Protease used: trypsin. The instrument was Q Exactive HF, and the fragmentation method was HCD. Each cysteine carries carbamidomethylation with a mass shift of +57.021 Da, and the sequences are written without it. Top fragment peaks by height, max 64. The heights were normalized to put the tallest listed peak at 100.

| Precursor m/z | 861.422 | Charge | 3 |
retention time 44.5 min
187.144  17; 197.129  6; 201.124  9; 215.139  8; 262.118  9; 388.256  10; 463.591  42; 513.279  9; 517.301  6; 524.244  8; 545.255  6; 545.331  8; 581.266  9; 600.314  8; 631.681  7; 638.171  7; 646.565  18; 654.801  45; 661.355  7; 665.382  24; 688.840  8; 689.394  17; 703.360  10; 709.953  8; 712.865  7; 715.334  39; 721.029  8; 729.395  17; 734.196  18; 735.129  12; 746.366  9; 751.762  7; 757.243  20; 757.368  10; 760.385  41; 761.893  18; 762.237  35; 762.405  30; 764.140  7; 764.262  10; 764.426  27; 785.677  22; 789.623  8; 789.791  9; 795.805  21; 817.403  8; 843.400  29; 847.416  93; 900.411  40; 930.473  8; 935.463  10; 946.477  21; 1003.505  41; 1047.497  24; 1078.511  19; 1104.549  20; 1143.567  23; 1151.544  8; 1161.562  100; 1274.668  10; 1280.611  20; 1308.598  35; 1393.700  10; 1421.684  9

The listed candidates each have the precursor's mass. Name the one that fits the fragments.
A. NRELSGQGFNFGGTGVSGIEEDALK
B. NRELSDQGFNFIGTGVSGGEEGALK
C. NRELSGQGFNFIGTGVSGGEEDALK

Selected: B, NRELSDQGFNFIGTGVSGGEEGALK. Ion types: b and y; matched: 2 for A, 21 for B and 2 for C.

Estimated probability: 0.99
Annotated peaks: 201.124 -> internal LS, 262.118 -> internal FN, 388.256 -> y4, 513.279 -> b4, 517.301 -> y5, 524.244 -> b9++, 581.266 -> b10++, 600.314 -> b5, 654.801 -> b11++, 703.360 -> y7, 715.334 -> b6, 760.385 -> y8, 843.400 -> b7, 847.416 -> y9, 900.411 -> b8, 946.477 -> y10, 1003.505 -> y11, 1047.497 -> b9, 1104.549 -> y12, 1143.567 -> y13-H2O, 1161.562 -> y13, 1274.668 -> y14, 1308.598 -> b11, 1421.684 -> b12